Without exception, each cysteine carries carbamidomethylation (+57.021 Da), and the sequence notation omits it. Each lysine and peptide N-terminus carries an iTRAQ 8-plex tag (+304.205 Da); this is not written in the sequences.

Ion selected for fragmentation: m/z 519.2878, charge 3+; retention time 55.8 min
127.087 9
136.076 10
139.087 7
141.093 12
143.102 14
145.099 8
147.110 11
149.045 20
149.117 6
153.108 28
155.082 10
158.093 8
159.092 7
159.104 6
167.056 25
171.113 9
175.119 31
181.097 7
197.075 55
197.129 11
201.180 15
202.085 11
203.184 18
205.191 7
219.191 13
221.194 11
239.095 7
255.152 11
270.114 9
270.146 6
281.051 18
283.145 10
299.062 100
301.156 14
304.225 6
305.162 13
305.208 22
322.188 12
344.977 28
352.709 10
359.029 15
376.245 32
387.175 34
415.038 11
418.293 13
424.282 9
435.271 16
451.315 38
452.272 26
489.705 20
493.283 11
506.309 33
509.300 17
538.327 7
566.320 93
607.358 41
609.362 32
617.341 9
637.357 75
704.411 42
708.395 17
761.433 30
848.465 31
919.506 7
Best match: FGGAASGPTALFR [0.99]
Modifications: only the fixed ones
Elemental formula: C64[13C]7H110N19[15N]O19
Explained intensity: 40%
Bonds covered: 11 of 12
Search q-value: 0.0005
Stretches of unproven order: F1-G2
Assigned peaks:
127.087 9 internal GP-CO
136.076 10 unassigned
139.087 7 unassigned
141.093 12 unassigned
143.102 14 unassigned
145.099 8 unassigned
147.110 11 unassigned
149.045 20 unassigned
149.117 6 unassigned
153.108 28 unassigned
155.082 10 internal GP
158.093 8 y1-NH3
159.092 7 unassigned
159.104 6 unassigned
167.056 25 unassigned
171.113 9 unassigned
175.119 31 y1
181.097 7 unassigned
197.075 55 unassigned
197.129 11 unassigned
201.180 15 unassigned
202.085 11 unassigned
203.184 18 unassigned
205.191 7 unassigned
219.191 13 unassigned
221.194 11 unassigned
239.095 7 unassigned
255.152 11 unassigned
270.114 9 unassigned
270.146 6 internal PTA
281.051 18 unassigned
283.145 10 unassigned
299.062 100 unassigned
301.156 14 unassigned
304.225 6 unassigned
305.162 13 y2-NH3
305.208 22 unassigned
322.188 12 y2
344.977 28 unassigned
352.709 10 y6^2
359.029 15 unassigned
376.245 32 unassigned
387.175 34 unassigned
415.038 11 unassigned
418.293 13 unassigned
424.282 9 a1
435.271 16 y3
451.315 38 unassigned
452.272 26 unassigned
489.705 20 unassigned
493.283 11 unassigned
506.309 33 y4
509.300 17 b2
538.327 7 a3
566.320 93 b3
607.358 41 y5
609.362 32 unassigned
617.341 9 unassigned
637.357 75 b4
704.411 42 y6
708.395 17 b5
761.433 30 y7
848.465 31 y8
919.506 7 y9

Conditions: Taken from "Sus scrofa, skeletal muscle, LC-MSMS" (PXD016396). The sample was taken from Sus scrofa domesticus. Protein digestion was performed with trypsin. How were the spectra acquired? On Orbitrap Fusion, using HCD.